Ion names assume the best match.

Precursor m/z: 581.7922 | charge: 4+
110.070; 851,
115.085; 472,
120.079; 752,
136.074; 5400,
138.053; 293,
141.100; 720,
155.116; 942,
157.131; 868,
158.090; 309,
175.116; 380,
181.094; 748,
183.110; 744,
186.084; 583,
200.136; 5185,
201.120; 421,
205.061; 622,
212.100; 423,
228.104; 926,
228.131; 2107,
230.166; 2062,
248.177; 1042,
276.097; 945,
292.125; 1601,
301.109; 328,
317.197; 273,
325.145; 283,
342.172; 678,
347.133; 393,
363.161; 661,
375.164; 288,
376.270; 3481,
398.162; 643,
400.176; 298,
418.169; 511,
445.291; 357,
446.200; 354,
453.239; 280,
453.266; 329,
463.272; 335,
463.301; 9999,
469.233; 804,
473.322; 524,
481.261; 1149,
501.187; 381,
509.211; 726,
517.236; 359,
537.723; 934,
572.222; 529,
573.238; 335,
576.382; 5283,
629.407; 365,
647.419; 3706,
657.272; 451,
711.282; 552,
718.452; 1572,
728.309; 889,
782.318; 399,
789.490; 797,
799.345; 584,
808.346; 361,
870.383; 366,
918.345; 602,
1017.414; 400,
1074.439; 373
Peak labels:
y2	463.301
imm Y	136.074
y3	576.382
a2	200.136
y4	647.419
y1	376.270
b2	228.131
intact tag	230.166
internal YQ	292.125
y5	718.452
internal AM[+15.9949]G	276.097
b7	728.309
y6	789.490
internal LS-H2O	183.110
b3	342.172
internal YQA	363.161
internal M[+15.9949]G	205.061
b8	799.345
internal NA	186.084
b7-NH3	711.282
b6	657.272
internal LS	201.120
b10	1017.414
b8-NH3	782.318
internal AAM[+15.9949]G	347.133
b11	1074.439
b9	870.383
y4-H2O	629.407
y2-H2O	445.291
internal NAD	301.109
internal NA-CO	158.090
internal M[+15.9949]GAV	375.164
b3-NH3	325.145
Proposed peptide: NINADEAAAM[+15.9949]GAVYQAAALSK[+229.1629] (99%)
Modifications: oxidation on M10 and a TMT 6/10/11-plex tag on K21; Molecular formula: C96[13C]4H163N26[15N]O34S; Calculated mass: 2323.1681 Da; Precursor error: -12.2 ppm; Explained intensity: 74%; Backbone bonds with an ion: 14 of 20

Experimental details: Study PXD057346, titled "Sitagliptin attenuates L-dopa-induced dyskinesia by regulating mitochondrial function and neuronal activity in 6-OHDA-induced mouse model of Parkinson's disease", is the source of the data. Sample organism: Mus musculus. The sample: run type: fraction series; material: striatum; mixed conditions: vehicle + L-dopa and sitagliptin + L-dopa; fraction: fraction 11. The proteins were cleaved with trypsin. Which instrument and fragmentation? Orbitrap Exploris 240 and HCD.